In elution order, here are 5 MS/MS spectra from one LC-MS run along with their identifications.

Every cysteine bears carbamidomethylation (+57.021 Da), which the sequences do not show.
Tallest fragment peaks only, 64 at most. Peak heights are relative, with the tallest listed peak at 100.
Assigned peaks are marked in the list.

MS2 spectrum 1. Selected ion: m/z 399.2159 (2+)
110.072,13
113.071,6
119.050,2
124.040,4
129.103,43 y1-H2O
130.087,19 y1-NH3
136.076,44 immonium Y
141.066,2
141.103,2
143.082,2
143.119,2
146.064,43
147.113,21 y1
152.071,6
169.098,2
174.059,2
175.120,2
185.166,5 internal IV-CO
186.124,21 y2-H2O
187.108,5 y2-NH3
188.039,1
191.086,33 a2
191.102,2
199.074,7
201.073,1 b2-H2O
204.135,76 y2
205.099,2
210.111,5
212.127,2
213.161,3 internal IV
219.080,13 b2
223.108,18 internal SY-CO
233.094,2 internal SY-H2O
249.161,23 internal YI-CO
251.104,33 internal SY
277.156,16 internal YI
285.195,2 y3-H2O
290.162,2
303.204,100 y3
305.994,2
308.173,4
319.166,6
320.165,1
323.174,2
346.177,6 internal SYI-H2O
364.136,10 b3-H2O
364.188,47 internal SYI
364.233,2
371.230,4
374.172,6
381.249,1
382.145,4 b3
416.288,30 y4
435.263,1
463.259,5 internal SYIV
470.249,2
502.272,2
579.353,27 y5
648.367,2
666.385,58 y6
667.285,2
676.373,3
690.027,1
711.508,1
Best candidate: MSYIVGK (confidence 99%)

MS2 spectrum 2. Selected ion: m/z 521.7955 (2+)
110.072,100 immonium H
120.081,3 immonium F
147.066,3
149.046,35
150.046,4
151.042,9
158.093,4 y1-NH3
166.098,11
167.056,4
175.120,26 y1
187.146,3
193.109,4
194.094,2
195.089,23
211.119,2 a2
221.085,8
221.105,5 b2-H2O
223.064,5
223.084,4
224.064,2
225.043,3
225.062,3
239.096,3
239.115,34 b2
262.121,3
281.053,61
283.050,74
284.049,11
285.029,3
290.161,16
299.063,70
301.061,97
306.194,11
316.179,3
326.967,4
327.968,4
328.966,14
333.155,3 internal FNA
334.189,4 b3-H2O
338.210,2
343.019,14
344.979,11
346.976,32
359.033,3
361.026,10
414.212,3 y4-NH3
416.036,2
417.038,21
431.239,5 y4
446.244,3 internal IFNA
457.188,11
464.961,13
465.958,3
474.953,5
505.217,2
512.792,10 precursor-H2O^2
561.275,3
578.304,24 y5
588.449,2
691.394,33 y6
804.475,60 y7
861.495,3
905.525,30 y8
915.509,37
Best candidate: HTLIFNAAR (confidence 99%)

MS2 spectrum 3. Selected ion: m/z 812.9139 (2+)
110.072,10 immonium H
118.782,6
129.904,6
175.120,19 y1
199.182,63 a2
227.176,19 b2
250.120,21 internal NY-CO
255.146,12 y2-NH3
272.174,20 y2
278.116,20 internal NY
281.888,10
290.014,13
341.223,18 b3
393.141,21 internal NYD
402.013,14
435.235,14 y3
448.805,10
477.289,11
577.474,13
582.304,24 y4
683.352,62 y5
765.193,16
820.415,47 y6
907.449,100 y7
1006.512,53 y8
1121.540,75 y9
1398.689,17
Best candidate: LLNYDVSHTFYPR (confidence 99%)

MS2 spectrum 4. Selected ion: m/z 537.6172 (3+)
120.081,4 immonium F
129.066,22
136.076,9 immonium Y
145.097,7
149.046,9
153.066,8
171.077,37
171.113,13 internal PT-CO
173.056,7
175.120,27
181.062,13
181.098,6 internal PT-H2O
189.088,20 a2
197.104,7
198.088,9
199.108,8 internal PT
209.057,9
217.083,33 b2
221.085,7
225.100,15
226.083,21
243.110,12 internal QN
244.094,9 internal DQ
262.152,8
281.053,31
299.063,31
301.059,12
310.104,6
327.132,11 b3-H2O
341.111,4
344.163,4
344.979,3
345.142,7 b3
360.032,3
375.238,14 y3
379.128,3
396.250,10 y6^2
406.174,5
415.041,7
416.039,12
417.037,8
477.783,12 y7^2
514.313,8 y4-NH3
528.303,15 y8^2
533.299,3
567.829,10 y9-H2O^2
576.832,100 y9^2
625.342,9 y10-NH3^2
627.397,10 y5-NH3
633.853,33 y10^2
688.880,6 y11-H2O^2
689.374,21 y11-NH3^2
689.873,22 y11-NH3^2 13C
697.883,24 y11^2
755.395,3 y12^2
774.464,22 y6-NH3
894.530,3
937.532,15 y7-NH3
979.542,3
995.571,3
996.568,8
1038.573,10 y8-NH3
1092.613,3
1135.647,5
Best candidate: TDQNPTYFLRRLS (confidence 99%)

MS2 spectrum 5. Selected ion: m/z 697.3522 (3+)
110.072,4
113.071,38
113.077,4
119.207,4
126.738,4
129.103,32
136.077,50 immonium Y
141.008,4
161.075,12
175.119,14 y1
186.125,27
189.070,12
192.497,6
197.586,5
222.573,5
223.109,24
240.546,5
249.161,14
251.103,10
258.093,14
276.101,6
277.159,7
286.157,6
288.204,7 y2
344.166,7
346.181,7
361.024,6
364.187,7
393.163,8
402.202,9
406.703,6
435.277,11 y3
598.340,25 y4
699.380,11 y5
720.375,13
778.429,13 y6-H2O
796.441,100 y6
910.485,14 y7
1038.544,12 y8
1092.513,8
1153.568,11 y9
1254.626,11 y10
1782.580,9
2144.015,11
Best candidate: QFGSLFRTDQNPTYFLR (confidence 90%)

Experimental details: Material from Homo sapiens was analysed. Peptide fragmentation: HCD.